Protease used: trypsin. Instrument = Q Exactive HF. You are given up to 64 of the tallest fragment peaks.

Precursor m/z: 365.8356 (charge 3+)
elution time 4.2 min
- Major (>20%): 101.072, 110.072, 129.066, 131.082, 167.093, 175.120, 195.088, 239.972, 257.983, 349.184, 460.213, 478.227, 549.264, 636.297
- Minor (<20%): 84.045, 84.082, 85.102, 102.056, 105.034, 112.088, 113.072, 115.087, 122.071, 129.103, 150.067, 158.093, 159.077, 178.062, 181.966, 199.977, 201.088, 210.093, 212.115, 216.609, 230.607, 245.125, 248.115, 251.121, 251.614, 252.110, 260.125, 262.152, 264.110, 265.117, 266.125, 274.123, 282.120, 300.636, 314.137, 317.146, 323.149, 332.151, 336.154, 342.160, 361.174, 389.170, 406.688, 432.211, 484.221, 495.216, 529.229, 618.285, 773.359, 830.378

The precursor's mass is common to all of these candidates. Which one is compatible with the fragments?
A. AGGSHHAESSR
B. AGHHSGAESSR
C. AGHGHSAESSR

C
b and y ions matched in the spectrum: 9 for A, 11 for B and 14 for C.

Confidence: 99%
Peak annotations: y1 at 175.12; y2 at 262.15; y3 at 349.18; y4 at 478.23; y5 at 549.26; y6 at 636.30; y7 at 773.36; y8 at 830.38; y9^2 at 484.22; y10^3 at 342.16; b2 at 129.07; b3 at 266.13; b4 at 323.15; b5^2 at 230.61; b6^2 at 274.12; y1-NH3 at 158.09; y2-NH3 at 245.13; y4-H2O at 460.21; y8-H2O^2 at 406.69; b3-H2O at 248.12; b6-H2O at 529.23; b6-H2O^2 at 265.12; b7-H2O^2 at 300.64; a2 at 101.07; SA-CO internal at 131.08; SA internal at 159.08; GH-CO internal at 167.09; GH internal at 195.09; AE internal at 201.09; GHG internal at 252.11; GHS-H2O internal at 264.11; GHS internal at 282.12; GHGH internal at 389.17; imm E-H2O at 84.05; imm E at 102.06; imm H at 110.07; imm R-NH3 at 112.09